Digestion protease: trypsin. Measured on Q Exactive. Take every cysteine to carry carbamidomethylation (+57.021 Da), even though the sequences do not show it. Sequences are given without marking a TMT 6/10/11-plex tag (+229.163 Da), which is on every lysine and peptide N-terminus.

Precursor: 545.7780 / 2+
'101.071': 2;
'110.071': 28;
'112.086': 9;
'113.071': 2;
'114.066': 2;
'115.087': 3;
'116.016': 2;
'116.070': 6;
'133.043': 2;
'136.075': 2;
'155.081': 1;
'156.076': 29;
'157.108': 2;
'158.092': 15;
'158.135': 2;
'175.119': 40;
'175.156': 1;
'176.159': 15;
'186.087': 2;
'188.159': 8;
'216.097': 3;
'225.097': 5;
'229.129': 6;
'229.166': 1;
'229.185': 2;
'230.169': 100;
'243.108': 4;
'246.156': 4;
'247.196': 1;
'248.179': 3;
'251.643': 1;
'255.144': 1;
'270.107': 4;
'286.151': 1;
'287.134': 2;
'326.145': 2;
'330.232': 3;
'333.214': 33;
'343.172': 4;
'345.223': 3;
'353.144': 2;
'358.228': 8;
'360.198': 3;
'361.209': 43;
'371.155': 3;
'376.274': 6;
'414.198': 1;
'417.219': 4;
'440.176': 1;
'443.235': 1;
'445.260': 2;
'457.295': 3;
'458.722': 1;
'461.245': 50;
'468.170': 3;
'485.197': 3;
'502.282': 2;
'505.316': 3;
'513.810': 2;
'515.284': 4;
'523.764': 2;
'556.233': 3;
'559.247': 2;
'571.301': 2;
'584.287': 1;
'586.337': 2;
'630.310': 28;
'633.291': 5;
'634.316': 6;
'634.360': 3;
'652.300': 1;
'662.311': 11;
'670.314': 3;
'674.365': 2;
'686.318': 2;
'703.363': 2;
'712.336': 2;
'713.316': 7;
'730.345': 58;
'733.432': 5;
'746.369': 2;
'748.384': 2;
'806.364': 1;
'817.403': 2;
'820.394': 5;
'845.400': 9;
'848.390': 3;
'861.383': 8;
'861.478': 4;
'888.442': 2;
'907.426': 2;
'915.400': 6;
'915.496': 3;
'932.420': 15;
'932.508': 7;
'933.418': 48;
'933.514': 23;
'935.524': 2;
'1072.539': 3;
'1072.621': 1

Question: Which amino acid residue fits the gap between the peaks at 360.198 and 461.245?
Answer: For a gap of 101.047, the match is threonine (T), with residue mass 101.048.

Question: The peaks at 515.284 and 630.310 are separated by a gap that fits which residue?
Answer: Peak-to-peak difference 115.026; matches aspartate (D), residue mass 115.027.

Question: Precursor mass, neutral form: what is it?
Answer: The m/z less the proton mass (1.00728), all multiplied by 2, is 1089.541 Da.

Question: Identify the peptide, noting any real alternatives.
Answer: MPGDTNAR 99%

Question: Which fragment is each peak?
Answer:
112.09  imm(R-NH3)
157.11  y1-H2O
158.09  y1-NH3
175.12  y1
229.13  y2-NH3
230.17  whole tag
246.16  y2
270.11  int PGD
287.13  int TNA
333.21  a1
343.17  y3-NH3
360.20  y3
361.21  b1
371.16  int PGDT
443.24  y4-H2O
461.25  y4
485.20  int PGDTN
515.28  b3
556.23  int PGDTNA
559.25  y5-NH3
630.31  b4
633.29  y6
712.34  y7-H2O
713.32  y7-NH3
730.35  y7
817.40  a6
845.40  b6

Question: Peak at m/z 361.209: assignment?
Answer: m/z 361.209 corresponds to b1, i.e. the first residue (M), charge 1+.

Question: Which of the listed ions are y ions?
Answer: y1, y2, y3, y4, y6 and y7.